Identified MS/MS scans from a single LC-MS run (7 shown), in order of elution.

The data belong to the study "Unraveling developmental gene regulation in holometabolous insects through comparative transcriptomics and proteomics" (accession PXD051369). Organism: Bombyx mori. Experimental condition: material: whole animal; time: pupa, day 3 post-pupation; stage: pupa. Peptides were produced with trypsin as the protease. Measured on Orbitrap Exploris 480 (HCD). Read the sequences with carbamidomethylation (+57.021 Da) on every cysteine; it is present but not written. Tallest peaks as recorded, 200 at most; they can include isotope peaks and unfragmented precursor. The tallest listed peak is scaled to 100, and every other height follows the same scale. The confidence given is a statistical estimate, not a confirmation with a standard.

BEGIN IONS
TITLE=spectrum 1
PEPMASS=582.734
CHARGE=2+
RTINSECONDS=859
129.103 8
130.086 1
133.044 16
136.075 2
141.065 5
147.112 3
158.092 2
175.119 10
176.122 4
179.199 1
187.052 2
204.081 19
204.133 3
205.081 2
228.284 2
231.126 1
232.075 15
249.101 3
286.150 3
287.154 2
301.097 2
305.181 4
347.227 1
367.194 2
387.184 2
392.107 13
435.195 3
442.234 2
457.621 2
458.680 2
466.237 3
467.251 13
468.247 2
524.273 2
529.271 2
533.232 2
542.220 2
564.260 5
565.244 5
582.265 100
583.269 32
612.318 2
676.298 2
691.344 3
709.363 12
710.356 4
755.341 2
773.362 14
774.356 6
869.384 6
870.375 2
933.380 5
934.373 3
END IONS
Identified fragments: 147.112: y1+ +K, 204.133: y2+ +G, 305.181: y3+ +T, 442.234: y4+ +H, 529.271: y5+ +S, 676.298: y6+ +M[Oxidation], 773.362: y7+ +P, 387.184: y7++, 933.380: y8+ +C, 232.075: b2+ +CA, 392.107: b3+ +C, 129.103: y1-H2O+, 130.086: y1-NH3+, 709.363: y7-CH4SO+, 755.341: y7-H2O+, 869.384: y8-CH4SO+, 458.680: y8-NH3++, 133.044: a1+, 204.081: a2+
Best candidate: CACPM[Oxidation]SHTGK
P(correct): 0.99
Mods: oxidation on M5
Formula: C44H73N15O16S3
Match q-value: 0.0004

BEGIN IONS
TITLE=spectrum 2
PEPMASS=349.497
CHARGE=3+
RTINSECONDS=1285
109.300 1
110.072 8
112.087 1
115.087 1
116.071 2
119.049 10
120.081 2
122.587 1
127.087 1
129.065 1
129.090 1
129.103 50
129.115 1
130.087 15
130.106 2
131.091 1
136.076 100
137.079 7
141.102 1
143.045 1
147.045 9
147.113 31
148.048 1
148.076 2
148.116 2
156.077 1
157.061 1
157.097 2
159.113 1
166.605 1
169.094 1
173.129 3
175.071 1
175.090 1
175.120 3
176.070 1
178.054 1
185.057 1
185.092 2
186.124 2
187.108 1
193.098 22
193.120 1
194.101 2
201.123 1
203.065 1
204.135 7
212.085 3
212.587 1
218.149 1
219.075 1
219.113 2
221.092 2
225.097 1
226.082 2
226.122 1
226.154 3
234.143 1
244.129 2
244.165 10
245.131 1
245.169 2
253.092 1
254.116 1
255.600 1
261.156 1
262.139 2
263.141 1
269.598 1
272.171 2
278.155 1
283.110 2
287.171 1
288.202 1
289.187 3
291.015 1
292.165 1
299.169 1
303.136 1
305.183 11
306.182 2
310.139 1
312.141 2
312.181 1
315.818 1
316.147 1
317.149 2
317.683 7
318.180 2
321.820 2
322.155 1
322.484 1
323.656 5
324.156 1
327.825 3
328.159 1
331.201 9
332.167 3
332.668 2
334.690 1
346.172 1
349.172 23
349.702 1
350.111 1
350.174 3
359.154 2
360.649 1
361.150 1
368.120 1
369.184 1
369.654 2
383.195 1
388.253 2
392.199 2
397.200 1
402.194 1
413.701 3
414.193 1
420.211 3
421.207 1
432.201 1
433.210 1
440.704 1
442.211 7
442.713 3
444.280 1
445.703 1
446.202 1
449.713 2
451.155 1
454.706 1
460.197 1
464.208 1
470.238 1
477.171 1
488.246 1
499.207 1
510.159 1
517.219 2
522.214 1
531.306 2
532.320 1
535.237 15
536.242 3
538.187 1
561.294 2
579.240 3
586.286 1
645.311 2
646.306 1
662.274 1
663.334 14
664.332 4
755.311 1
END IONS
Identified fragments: 147.113: y1+ +K, 204.135: y2+ +G, 305.183: y3+ +T, 420.211: y4+ +D, 535.237: y5+ +D, 663.334: y6+ +K, 332.167: y6++, 413.701: y7++ +Y, 442.211: y8++ +G, 221.092: b2+ +YG, 129.103: y1-H2O+, 130.087: y1-NH3+, 186.124: y2-H2O+, 187.108: y2-NH3+, 287.171: y3-H2O+, 402.194: y4-H2O+, 517.219: y5-H2O+, 323.656: y6-NH3++, 193.098: a2+, 244.129: internal KD, 292.165: internal YK, 359.154: internal KDD, 136.076: imm Y, 130.106: y1-H2O+ M+1, 131.091: y1-NH3+ M+1, 137.079: imm Y M+1, 148.116: y1+ M+1, 194.101: a2+ M+1, 245.131: internal KD M+1, 324.156: y6-NH3++ M+1, 332.668: y6++ M+1, 442.713: y8++ M+1, 536.242: y5+ M+1, 664.332: y6+ M+1
Best candidate: YGYKDDTGK
P(correct): 0.99
Mods: none
Formula: C46H67N11O17
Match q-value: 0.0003
Species: Bombyx mori

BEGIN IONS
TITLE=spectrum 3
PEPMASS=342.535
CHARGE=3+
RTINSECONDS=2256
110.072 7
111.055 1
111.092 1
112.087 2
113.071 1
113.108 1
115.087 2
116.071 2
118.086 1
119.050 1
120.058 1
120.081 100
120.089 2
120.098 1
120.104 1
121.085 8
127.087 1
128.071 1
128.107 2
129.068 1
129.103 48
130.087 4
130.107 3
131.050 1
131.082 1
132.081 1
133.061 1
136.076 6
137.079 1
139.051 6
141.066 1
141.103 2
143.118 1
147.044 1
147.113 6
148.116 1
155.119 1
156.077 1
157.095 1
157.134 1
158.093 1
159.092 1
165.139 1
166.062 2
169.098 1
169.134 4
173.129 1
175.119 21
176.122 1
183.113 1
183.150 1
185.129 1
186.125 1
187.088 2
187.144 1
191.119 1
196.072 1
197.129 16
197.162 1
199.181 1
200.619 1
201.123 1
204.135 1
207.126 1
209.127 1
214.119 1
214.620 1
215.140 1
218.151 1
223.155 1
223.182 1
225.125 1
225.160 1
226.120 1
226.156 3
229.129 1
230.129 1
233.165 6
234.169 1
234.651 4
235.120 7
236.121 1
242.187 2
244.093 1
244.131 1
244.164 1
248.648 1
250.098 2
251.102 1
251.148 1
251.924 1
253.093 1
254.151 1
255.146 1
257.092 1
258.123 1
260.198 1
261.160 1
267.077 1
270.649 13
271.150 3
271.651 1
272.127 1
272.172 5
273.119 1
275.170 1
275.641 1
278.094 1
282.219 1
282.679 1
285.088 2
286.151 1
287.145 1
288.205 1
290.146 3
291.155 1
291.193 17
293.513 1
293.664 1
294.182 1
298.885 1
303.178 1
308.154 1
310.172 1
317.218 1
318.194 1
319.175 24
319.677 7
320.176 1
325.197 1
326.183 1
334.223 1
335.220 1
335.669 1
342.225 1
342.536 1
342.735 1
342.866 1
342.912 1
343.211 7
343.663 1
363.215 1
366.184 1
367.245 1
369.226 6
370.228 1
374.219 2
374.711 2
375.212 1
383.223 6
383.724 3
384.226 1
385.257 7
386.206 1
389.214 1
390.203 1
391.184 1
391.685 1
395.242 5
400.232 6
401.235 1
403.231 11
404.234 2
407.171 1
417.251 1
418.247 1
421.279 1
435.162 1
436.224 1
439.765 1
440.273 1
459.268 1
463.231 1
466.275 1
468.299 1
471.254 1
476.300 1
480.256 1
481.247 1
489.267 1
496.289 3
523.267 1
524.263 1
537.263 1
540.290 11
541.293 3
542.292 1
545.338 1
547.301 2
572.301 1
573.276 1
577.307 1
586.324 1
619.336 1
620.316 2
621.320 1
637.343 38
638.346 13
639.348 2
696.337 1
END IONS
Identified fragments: 175.119: y1+ +R, 290.146: y2+ +D, 403.231: y3+ +I, 540.290: y4+ +H, 270.649: y4++, 637.343: y5+ +P, 319.175: y5++, 383.223: y6++ +K, 439.765: y7++ +L, 293.513: y7+++, 261.160: b2+ +FL, 158.093: y1-NH3+, 273.119: y2-NH3+, 386.206: y3-NH3+, 523.267: y4-NH3+, 619.336: y5-H2O+, 620.316: y5-NH3+, 310.172: y5-H2O++, 374.219: y6-H2O++, 374.711: y6-NH3++, 186.125: b3-H2O++, 468.299: b4-H2O+, 234.651: b4-H2O++, 233.165: a2+, 342.536: parent+++, 207.126: internal PH-CO, 226.156: internal KP, 235.120: internal PH, 242.187: internal LK, 363.215: internal KPH, 463.231: internal PHID, 476.300: internal LKPH, 110.072: imm H, 112.087: imm R-NH3, 120.081: imm F, 176.122: y1+ M+1, 234.169: a2+ M+1, 236.121: internal PH M+1, 271.150: y4++ M+1, 271.651: y4++ M+2, 319.677: y5++ M+1, 320.176: y5++ M+2, 375.212: y6-NH3++ M+1, 383.724: y6++ M+1, 384.226: y6++ M+2, 404.234: y3+ M+1, 541.293: y4+ M+1, 542.292: y4+ M+2, 621.320: y5-NH3+ M+1, 638.346: y5+ M+1, 639.348: y5+ M+2
Best candidate: FLKPHIDR
P(correct): 0.99
Mods: none
Formula: C48H76N14O11
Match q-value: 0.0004
Species: Bombyx mori

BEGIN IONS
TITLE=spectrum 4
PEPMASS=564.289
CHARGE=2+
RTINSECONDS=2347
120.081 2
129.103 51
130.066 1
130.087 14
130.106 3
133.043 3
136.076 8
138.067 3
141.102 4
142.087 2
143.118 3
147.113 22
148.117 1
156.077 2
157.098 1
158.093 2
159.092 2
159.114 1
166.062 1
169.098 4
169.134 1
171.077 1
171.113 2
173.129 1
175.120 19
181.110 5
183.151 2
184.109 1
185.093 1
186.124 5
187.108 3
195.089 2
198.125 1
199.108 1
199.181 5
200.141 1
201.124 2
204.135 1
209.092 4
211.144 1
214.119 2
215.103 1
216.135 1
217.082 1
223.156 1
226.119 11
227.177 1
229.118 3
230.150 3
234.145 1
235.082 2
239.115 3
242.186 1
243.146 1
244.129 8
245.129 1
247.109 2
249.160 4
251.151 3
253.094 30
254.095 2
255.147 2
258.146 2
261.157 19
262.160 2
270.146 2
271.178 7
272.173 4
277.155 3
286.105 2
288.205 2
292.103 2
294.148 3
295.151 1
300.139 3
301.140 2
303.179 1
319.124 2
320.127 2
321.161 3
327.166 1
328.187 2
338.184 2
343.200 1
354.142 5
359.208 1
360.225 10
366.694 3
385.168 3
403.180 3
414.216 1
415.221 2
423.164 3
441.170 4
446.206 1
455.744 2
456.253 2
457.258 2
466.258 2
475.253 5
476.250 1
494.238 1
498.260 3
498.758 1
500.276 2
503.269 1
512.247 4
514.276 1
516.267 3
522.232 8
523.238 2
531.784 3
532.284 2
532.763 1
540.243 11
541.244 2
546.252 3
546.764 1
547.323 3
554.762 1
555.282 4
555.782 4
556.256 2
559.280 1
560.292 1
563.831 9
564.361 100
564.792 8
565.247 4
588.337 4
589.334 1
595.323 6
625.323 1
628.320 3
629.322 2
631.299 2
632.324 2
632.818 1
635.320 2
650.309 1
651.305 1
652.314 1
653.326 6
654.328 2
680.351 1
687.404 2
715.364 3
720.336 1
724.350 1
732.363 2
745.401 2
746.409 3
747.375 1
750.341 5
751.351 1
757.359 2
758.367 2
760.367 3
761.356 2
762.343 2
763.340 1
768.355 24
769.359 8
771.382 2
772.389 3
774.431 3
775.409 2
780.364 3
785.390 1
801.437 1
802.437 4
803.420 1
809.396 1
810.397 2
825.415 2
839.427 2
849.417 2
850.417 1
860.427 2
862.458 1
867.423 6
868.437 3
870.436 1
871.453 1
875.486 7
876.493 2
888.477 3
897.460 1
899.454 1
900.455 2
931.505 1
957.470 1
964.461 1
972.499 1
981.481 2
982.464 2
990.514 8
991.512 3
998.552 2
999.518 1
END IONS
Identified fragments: 147.113: y1+ +K, 261.157: y2+ +N, 360.225: y3+ +V, 475.253: y4+ +D, 588.337: y5+ +L, 687.404: y6+ +V, 774.431: y7+ +S, 875.486: y8+ +T, 990.514: y9+ +D, 253.094: b2+ +HD, 354.142: b3+ +T, 441.170: b4+ +S, 540.243: b5+ +V, 653.326: b6+ +L, 327.166: b6++, 768.355: b7+ +D, 867.423: b8+ +V, 129.103: y1-H2O+, 130.087: y1-NH3+, 243.146: y2-H2O+, 244.129: y2-NH3+, 343.200: y3-NH3+, 972.499: y9-H2O+, 235.082: b2-H2O+, 423.164: b4-H2O+, 522.232: b5-H2O+, 635.320: b6-H2O+, 750.341: b7-H2O+, 849.417: b8-H2O+, 512.247: a5+, 839.427: a8+, 555.282: parent-H2O++, 159.114: internal SV-CO, 169.098: internal SV-H2O, 186.124: internal VN-CO, 187.108: internal SV, 201.124: internal LD-CO, 214.119: internal VN, 215.103: internal DV, 217.082: internal DT, 229.118: internal LD, 328.187: internal VLD, 415.221: internal SVLD, 130.106: y1-H2O+ M+1, 148.117: y1+ M+1, 254.095: b2+ M+1, 262.160: y2+ M+1, 523.238: b5-H2O+ M+1, 541.244: b5+ M+1, 555.782: parent-H2O++ M+1, 654.328: b6+ M+1, 751.351: b7-H2O+ M+1, 769.359: b7+ M+1, 850.417: b8-H2O+ M+1, 876.493: y8+ M+1, 991.512: y9+ M+1
Best candidate: HDTSVLDVNK
P(correct): 0.99
Mods: none
Formula: C47H78N14O18
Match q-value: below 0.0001

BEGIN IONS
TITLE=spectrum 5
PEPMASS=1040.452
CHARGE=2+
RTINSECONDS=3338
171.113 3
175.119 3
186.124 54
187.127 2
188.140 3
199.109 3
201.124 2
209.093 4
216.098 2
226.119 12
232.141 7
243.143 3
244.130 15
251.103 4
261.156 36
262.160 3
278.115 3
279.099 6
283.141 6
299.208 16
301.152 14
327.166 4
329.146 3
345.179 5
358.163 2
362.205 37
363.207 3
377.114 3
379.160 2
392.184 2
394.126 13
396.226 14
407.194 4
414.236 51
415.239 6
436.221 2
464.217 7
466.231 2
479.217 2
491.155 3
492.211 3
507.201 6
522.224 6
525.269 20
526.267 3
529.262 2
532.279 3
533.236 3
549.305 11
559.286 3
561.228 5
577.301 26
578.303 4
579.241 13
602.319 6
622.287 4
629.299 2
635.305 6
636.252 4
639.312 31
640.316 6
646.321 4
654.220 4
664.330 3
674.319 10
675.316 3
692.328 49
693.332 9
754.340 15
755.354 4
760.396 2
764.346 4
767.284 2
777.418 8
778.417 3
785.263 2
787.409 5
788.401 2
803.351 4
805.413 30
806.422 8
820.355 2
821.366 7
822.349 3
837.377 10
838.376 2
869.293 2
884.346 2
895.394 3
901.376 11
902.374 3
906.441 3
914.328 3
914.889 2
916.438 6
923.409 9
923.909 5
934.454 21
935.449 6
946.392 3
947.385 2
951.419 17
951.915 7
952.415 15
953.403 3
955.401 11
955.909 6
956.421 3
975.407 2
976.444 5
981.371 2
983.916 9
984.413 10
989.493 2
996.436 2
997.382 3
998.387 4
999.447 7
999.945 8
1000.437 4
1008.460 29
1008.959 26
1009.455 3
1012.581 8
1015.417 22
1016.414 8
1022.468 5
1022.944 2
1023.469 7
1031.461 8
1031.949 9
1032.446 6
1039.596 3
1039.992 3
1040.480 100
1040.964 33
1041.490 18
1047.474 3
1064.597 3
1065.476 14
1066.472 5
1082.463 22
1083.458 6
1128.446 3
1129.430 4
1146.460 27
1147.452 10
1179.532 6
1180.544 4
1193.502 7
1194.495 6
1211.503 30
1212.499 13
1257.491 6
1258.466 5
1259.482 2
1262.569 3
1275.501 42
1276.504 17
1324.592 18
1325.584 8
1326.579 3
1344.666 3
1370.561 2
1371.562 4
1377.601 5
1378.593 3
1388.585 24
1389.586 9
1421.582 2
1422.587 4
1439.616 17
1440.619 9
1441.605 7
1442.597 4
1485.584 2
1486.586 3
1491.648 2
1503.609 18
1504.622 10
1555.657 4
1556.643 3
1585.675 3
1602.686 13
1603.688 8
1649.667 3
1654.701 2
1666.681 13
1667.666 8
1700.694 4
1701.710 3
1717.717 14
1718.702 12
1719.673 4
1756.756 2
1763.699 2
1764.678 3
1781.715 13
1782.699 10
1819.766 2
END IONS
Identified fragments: 261.156: y2+ +NK, 362.205: y3+ +T, 525.269: y4+ +Y, 639.312: y5+ +N, 754.340: y6+ +D, 901.376: y7+ +M[Oxidation], 1015.417: y8+ +N, 1146.460: y9+ +M, 1275.501: y10+ +E, 1388.585: y11+ +I, 1503.609: y12+ +D, 1666.681: y13+ +Y, 1781.715: y14+ +D, 955.401: y15++ +K, 983.916: y16++ +G, 171.113: b2+ +IG, 299.208: b3+ +K, 414.236: b4+ +D, 577.301: b5+ +Y, 692.328: b6+ +D, 805.413: b7+ +I, 934.454: b8+ +E, 1179.532: b10+ +MN, 1441.605: b12+ +M[Oxidation]D, 1555.657: b13+ +N, 1819.766: b15+ +YT, 244.130: y2-NH3+, 345.179: y3-NH3+, 622.287: y5-NH3+, 837.377: y7-CH4SO+, 884.346: y7-NH3+, 951.419: y8-CH4SO+, 998.387: y8-NH3+, 1082.463: y9-CH4SO+, 1128.446: y9-H2O+, 1129.430: y9-NH3+, 1211.503: y10-CH4SO+, 1257.491: y10-H2O+, 1258.466: y10-NH3+, 1324.592: y11-CH4SO+, 1371.562: y11-NH3+, 1439.616: y12-CH4SO+, 1486.586: y12-NH3+, 1602.686: y13-CH4SO+, 1717.717: y14-CH4SO+, 1763.699: y14-H2O+, 1764.678: y14-NH3+, 923.409: y15-CH4SO++, 946.392: y15-H2O++, 951.915: y16-CH4SO++, 975.407: y16-NH3++, 396.226: b4-H2O+, 559.286: b5-H2O+, 674.319: b6-H2O+, 787.409: b7-H2O+, 916.438: b8-H2O+, 1262.569: b11-CH4SO+, 1377.601: b12-CH4SO+, 1491.648: b13-CH4SO+, 1654.701: b14-CH4SO+, 1700.694: b14-H2O+, 549.305: a5+, 664.330: a6+, 777.418: a7+, 1008.460: parent-CH4SO++, 1031.461: parent-H2O++, 1031.949: parent-NH3++, 186.124: internal GK, 216.098: internal TN, 251.103: internal DY-CO, 278.115: internal NY, 279.099: internal DY, 301.152: internal GKD, 358.163: internal DIE, 377.114: internal NM[Oxidation]D, 379.160: internal NYT, 392.184: internal YDI, 394.126: internal DYD, 407.194: internal KDY, 464.217: internal GKDY, 491.155: internal NM[Oxidation]DN, 522.224: internal KDYD, 187.127: internal GK M+1, 262.160: y2+ M+1, 363.207: y3+ M+1, 415.239: b4+ M+1, 526.267: y4+ M+1, 578.303: b5+ M+1, 640.316: y5+ M+1, 675.316: b6-H2O+ M+1, 693.332: b6+ M+1, 778.417: a7+ M+1, 806.422: b7+ M+1, 838.376: y7-CH4SO+ M+1, 902.374: y7+ M+1, 923.909: y15-CH4SO++ M+1, 935.449: b8+ M+1, 952.415: y16-CH4SO++ M+1, 955.909: y15++ M+1, 984.413: y16++ M+1, 1008.959: parent-CH4SO++ M+1, 1009.455: parent-CH4SO++ M+2, 1016.414: y8+ M+1, 1032.446: parent-NH3++ M+1, 1083.458: y9-CH4SO+ M+1, 1180.544: b10+ M+1, 1212.499: y10-CH4SO+ M+1, 1276.504: y10+ M+1, 1325.584: y11-CH4SO+ M+1, 1326.579: y11-CH4SO+ M+2, 1378.593: b12-CH4SO+ M+1, 1389.586: y11+ M+1, 1440.619: y12-CH4SO+ M+1, 1442.597: b12+ M+1, 1504.622: y12+ M+1, 1603.688: y13-CH4SO+ M+1, 1701.710: b14-H2O+ M+1
Best candidate: IGKDYDIEMNM[Oxidation]DNYTNK
P(correct): 0.99
Mods: oxidation on M11
Formula: C87H134N22O33S2
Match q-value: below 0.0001

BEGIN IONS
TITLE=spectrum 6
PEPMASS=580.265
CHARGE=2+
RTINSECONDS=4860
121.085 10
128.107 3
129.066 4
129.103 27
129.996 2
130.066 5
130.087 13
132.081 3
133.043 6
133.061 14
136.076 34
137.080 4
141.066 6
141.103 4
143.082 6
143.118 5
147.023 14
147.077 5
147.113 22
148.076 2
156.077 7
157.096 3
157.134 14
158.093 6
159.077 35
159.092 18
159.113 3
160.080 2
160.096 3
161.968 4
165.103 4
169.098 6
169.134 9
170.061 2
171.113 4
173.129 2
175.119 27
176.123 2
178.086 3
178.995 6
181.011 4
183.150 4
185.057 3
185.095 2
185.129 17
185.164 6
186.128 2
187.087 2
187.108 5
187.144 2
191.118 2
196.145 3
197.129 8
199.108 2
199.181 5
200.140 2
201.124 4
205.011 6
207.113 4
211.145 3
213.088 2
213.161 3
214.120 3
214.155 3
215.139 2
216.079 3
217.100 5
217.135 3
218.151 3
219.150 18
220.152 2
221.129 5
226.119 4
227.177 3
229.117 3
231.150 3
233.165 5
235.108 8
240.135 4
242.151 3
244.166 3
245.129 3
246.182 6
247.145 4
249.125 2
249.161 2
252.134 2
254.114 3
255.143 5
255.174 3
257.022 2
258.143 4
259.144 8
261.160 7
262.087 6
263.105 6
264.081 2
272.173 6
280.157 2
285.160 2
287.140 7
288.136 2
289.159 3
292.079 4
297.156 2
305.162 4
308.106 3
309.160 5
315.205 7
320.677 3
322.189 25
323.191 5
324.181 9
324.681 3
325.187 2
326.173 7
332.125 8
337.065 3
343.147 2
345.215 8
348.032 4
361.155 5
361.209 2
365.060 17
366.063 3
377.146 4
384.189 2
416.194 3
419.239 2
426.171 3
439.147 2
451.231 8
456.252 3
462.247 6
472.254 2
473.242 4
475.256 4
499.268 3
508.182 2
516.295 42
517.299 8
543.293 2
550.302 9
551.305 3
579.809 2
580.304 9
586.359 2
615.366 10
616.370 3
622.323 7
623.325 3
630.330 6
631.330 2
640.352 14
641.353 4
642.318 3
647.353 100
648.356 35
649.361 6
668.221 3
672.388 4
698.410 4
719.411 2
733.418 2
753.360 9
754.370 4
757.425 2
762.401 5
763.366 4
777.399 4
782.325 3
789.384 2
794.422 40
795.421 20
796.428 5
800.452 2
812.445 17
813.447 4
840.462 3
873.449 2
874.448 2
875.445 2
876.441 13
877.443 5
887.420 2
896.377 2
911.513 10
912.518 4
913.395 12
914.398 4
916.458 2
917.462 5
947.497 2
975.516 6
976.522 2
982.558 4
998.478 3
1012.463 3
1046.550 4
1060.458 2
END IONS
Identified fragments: 147.113: y1+ +K, 246.182: y2+ +V, 361.209: y3+ +D, 475.256: y4+ +N, 622.323: y5+ +F, 753.360: y6+ +M, 913.395: y7+ +C, 1060.458: y8+ +F, 247.145: b2+ +VF, 129.103: y1-H2O+, 130.087: y1-NH3+, 896.377: y7-NH3+, 219.150: a2+, 133.043: imm C(cam), 220.152: a2+ M+1, 623.325: y5+ M+1, 754.370: y6+ M+1, 914.398: y7+ M+1
Best candidate: VFCMFNDVK
P(correct): 0.90
Mods: only the fixed ones
Formula: C52H78N12O14S2
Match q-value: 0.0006
Species: Bombyx mori

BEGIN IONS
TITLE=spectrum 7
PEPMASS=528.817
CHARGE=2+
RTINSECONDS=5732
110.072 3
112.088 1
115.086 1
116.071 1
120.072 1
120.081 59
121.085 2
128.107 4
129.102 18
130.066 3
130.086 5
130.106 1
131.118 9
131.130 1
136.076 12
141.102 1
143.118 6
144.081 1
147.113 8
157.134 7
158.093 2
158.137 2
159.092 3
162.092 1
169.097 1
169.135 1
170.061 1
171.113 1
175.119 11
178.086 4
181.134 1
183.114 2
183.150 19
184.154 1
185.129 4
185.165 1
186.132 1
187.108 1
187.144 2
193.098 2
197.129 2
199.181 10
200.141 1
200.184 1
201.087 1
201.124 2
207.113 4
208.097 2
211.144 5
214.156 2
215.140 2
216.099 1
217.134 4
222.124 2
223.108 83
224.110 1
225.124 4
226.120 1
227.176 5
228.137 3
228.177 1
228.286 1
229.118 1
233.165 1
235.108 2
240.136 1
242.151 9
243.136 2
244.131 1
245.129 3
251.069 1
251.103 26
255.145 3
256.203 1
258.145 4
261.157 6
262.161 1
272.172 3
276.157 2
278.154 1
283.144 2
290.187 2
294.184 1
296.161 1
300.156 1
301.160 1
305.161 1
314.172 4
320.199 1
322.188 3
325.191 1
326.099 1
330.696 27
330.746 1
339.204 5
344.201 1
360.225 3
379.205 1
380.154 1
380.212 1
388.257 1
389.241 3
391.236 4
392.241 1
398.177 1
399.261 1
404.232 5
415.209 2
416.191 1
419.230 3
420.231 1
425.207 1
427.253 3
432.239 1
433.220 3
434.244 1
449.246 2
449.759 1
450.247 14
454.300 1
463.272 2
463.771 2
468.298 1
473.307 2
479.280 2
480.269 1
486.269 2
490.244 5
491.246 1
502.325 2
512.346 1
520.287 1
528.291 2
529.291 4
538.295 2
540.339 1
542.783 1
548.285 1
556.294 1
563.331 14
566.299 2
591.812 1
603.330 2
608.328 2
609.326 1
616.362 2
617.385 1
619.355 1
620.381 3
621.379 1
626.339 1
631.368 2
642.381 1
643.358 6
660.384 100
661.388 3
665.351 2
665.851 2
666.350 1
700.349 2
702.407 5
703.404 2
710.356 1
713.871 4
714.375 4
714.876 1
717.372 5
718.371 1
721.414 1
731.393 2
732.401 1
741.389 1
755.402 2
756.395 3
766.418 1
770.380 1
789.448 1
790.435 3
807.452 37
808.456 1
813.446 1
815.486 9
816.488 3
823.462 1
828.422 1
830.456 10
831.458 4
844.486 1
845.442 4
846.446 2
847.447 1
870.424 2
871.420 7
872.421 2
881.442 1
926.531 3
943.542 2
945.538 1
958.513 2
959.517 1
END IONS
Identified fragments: 147.113: y1+ +K, 276.157: y2+ +E, 389.241: y3+ +L, 502.325: y4+ +L, 631.368: y5+ +E, 702.407: y6+ +A, 815.486: y7+ +L, 943.542: y8+ +Q, 242.151: b2+ +LQ, 129.102: y1-H2O+, 130.086: y1-NH3+, 258.145: y2-H2O+, 926.531: y8-NH3+, 463.272: y8-H2O++, 225.124: b2-NH3+, 538.295: b5-NH3+, 214.156: a2+, 130.106: y1-H2O+ M+1, 463.771: y8-H2O++ M+1, 703.404: y6+ M+1, 816.488: y7+ M+1
Best candidate: LQLAELLEK
P(correct): 0.90
Mods: none
Formula: C48H85N11O15
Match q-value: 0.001
Likely co-fragmented peptide: SYFPIQFR [z=2] - 175.119: y1+, 251.103: b2+, 322.188: y2+, 450.247: y3+, 563.331: y4+, 660.384: y5+, 807.452: y6+